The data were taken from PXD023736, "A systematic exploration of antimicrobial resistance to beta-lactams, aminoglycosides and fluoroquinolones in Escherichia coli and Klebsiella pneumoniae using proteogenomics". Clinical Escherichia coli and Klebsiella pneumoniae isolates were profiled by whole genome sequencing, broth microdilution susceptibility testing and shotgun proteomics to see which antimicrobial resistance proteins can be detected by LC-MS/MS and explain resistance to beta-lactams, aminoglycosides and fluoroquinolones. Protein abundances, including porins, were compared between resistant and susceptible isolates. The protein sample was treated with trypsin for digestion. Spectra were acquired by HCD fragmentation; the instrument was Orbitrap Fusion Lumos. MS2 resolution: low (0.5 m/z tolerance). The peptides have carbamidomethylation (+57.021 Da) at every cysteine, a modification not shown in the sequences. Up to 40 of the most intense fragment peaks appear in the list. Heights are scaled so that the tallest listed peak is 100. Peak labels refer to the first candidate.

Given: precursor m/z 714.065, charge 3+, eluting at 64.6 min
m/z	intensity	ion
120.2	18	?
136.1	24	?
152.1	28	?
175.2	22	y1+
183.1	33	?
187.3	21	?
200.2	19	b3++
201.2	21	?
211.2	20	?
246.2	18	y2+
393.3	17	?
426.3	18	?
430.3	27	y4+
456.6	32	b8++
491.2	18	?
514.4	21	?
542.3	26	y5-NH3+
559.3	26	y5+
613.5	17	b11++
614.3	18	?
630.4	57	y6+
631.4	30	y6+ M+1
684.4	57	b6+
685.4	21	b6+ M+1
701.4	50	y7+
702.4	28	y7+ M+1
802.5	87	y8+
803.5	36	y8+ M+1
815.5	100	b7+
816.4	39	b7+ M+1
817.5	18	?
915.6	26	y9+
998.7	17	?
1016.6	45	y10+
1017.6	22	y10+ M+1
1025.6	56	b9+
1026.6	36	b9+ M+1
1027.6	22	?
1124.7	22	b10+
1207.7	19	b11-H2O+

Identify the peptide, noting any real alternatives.
RLEGVEMPLVTLTAAEALAR - 99%